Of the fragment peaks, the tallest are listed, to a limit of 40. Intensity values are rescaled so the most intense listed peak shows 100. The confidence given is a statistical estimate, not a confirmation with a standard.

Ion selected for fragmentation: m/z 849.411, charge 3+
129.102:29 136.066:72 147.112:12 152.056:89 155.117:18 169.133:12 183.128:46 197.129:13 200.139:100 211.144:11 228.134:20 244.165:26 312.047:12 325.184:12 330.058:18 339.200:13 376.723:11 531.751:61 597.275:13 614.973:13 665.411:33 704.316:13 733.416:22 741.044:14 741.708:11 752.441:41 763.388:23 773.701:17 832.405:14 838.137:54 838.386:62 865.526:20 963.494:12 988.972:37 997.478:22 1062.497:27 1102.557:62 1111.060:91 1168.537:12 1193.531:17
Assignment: NLPLQNNHTAADMYLSPVRS(+79.97)PK (90%)
Mods: phosphorylation on S20
Chemical formula: C107H173N32O36PS
Intensity explained: 39%
Bond coverage: 6 of 21
Taxon: Homo sapiens
Peptide ends: one end was not made by the enzyme
Order taken from the database: N1-L2, L4-Y14, L15-S16, P17-S20
Ion assignments:
129.102 29 y1-H2O
136.066 72 n/a
147.112 12 y1
152.056 89 n/a
155.117 18 n/a
169.133 12 n/a
183.128 46 n/a
197.129 13 n/a
200.139 100 a2
211.144 11 n/a
228.134 20 b2
244.165 26 y2
312.047 12 n/a
325.184 12 b3
330.058 18 n/a
339.200 13 internal-PLQ
376.723 11 y7-H3PO4++
531.751 61 n/a
597.275 13 n/a
614.973 13 n/a
665.411 33 y6-H3PO4
704.316 13 n/a
733.416 22 n/a
741.044 14 n/a
741.708 11 n/a
752.441 41 y7-H3PO4
763.388 23 y6
773.701 17 y20+++
832.405 14 y7-H2O
838.137 54 n/a
838.386 62 n/a
865.526 20 y8-H3PO4
963.494 12 y8
988.972 37 n/a
997.478 22 n/a
1062.497 27 n/a
1102.557 62 n/a
1111.060 91 y20-H3PO4++
1168.537 12 n/a
1193.531 17 n/a

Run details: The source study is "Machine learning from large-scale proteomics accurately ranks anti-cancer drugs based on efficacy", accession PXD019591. Sample: Homo sapiens. Conditions of this sample: material: cancer cell line. The peptides come from proteins digested with trypsin. Instrument | Q Exactive Plus.